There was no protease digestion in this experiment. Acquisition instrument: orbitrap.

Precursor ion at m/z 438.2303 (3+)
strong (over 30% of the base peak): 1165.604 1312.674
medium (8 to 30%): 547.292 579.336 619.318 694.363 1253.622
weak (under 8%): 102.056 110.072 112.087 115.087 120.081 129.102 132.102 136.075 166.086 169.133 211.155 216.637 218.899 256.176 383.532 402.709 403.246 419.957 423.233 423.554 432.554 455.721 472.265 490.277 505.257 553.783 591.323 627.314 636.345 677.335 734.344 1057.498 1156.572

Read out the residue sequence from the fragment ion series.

The precursor at m/z 438.2303 with charge 3+ has a neutral mass of 1311.669 Da.

y ladder, read from the C-terminal end, beginning with water plus a proton (19.018):
y1 166.086: +147.068 = F
y3 423.233: +257.147 = tentatively E + K, or R + T, order unknown
y4 579.336: +156.103 = R
y5 694.363: +115.027 = D
y? 1057.498: +363.135 = residues left unassigned
y? 1156.572: +99.074 = V
Difference between MH+ and the last y ion: 156.10 = R

Here is the b series, read from the N-terminus and starting from a proton (1.007):
b2 256.176: +255.169 = tentatively R + V, order unknown
b3 403.246: +147.070 = F
b4 490.277: +87.031 = S
b5 619.318: +129.041 = E
b6 734.344: +115.026 = D

These singly charged ions give only part of the sequence: RVFSEDR<257.147>F.

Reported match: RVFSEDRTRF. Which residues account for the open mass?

Gap 257.147 -> TR (257.149)
Calculated mass 1311.668 Da; observed 1311.669 Da.

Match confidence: 99%
Labelled peaks: 1312.674 = prec, 694.363 = y5, 619.318 = b5, 579.336 = y4, 120.081 = b2-NH3^2+, 432.554 = prec-NH3^3+, 1156.572 = y9, 1057.498 = y8, 591.323 = a5, 734.344 = b6, 423.233 = y3, 490.277 = b4, 677.335 = y5-NH3, 102.056 = imm. E, 403.246 = b3, 112.087 = imm. R-NH3, 455.721 = y7^2+, 256.176 = b2, 166.086 = y1, 472.265 = b4-H2O